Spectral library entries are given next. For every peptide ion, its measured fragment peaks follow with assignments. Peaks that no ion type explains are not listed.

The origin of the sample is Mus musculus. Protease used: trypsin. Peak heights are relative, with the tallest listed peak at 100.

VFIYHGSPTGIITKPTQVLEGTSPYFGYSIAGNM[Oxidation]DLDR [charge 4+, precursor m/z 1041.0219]
    110.072 ... 12 (imm H)
    120.081 ... 41 (imm F)
    136.075 ... 61 (imm Y)
    175.119 ... 28 (y1)
    185.091 ... 10 (internal-SP)
    233.129 ... 22 (internal-PY-CO)
    247.145 ... 9 (b2)
    261.124 ... 25 (internal-PY)
    290.147 ... 15 (y2)
    403.232 ... 15 (y3)
    518.252 ... 9 (y4)
    660.357 ... 14 (b5)
    772.359 ... 42 (y7-CH4SO)
    779.337 ... 17 (y6)
    804.412 ... 27 (b7)
    836.354 ... 100 (y7)
    843.396 ... 42 (y8-CH4SO)
    907.390 ... 84 (y8)
    921.003 ... 10 (b17 2+)
    921.511 ... 13 (b17 2+ iso1)
    970.545 ... 21 (b18 2+)
    1020.486 ... 28 (y9)
    1027.080 ... 13 (b19 2+)
    1027.588 ... 23 (b19 2+ iso1)
    1059.530 ... 10 (b10)
    1091.599 ... 10 (b20 2+)
    1107.515 ... 43 (y10)
    1162.130 ... 12 (b22-NH3 2+)
    1172.606 ... 37 (b11)
    1205.142 ... 28 (b23-H2O 2+)
    1214.162 ... 20 (b23 2+)
    1214.665 ... 32 (b23 2+ iso1)
    1270.567 ... 9 (y11)
    1285.694 ... 25 (b12)
    1327.616 ... 27 (y12)
    1368.729 ... 10 (b13-H2O)
    1386.746 ... 21 (b13)
    1514.835 ... 10 (b14)
    1562.800 ... 13 (b29-NH3 2+)
How sure: 0.99

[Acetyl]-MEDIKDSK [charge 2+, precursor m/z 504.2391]
    102.055 ... 38 (imm E)
    104.053 ... 59 (imm M)
    129.102 ... 95 (y1-H2O)
    130.086 ... 17 (y1-NH3)
    146.063 ... 90 (a1)
    147.113 ... 30 (y1)
    174.058 ... 54 (b1)
    216.135 ... 16 (y2-H2O)
    217.117 ... 4 (y2-NH3)
    227.067 ... 6 (internal-ED-H2O)
    234.145 ... 100 (y2)
    242.186 ... 7 (internal-IK)
    244.129 ... 11 (internal-KD)
    245.077 ... 34 (internal-ED)
    303.099 ... 9 (b2)
    331.159 ... 8 (y3-H2O)
    349.171 ... 24 (y3)
    353.192 ... 5 (y6 2+)
    357.213 ... 11 (internal-DIK)
    358.162 ... 5 (internal-EDI)
    408.707 ... 23 (y7-H2O 2+)
    417.716 ... 7 (y7 2+)
    418.125 ... 24 (b3)
    459.253 ... 8 (y4-H2O)
    472.239 ... 12 (internal-DIKD)
    477.268 ... 29 (y4)
    531.209 ... 4 (b4)
    572.346 ... 6 (y5-H2O)
    590.349 ... 29 (y5)
    687.372 ... 4 (y6-H2O)
    705.379 ... 43 (y6)
    756.332 ... 4 (b6-H2O)
    774.332 ... 37 (b6)
    816.407 ... 24 (y7-H2O)
    834.418 ... 54 (y7)
How sure: 0.99

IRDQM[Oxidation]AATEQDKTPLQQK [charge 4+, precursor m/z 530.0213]
    101.071 ... 25 (imm Q)
    102.055 ... 9 (imm E)
    129.102 ... 64 (y1-H2O)
    130.086 ... 13 (y1-NH3)
    147.113 ... 20 (y1)
    203.102 ... 14 (internal-TE-CO)
    231.097 ... 16 (internal-TE)
    244.129 ... 13 (internal-DK)
    253.165 ... 12 (b2-NH3)
    257.138 ... 9 (b4 2+)
    258.111 ... 11 (internal-EQ)
    258.144 ... 29 (y2-NH3)
    275.171 ... 23 (y2)
    307.187 ... 22 (y5 2+)
    322.146 ... 17 (b5-NH3 2+)
    330.660 ... 70 (b5 2+)
    339.204 ... 12 (internal-PLQ)
    366.177 ... 14 (b6 2+)
    385.220 ... 50 (b3)
    386.207 ... 25 (y3-NH3)
    403.228 ... 14 (y3)
    485.279 ... 15 (a4)
    513.278 ... 100 (b4)
    516.310 ... 15 (y4)
    534.291 ... 12 (y9-H2O 2+)
    534.790 ... 15 (y9-NH3 2+)
    543.304 ... 10 (y9 2+)
    596.330 ... 11 (y5-NH3)
    598.815 ... 12 (y10-H2O 2+)
    607.825 ... 15 (y10 2+)
    613.367 ... 99 (y5)
    658.346 ... 49 (y11 2+)
    660.315 ... 43 (b5)
    684.860 ... 13 (y12-H2O 2+)
    693.859 ... 39 (y12 2+)
    714.411 ... 30 (y6)
    720.877 ... 10 (y13-NH3 2+)
    729.379 ... 25 (y13 2+)
    731.346 ... 28 (b6)
    802.384 ... 9 (b7)
    842.508 ... 14 (y7)
    957.541 ... 20 (y8)
How sure: 0.99

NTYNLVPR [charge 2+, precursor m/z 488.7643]
    112.087 ... 9 (imm R-NH3)
    136.076 ... 48 (imm Y)
    158.092 ... 14 (y1-NH3)
    175.119 ... 100 (y1)
    188.103 ... 28 (a2)
    216.098 ... 15 (b2)
    255.144 ... 20 (y2-NH3)
    272.171 ... 43 (y2)
    371.240 ... 21 (y3)
    484.323 ... 17 (y4)
    598.368 ... 62 (y5)
    761.430 ... 58 (y6)
How sure: 0.99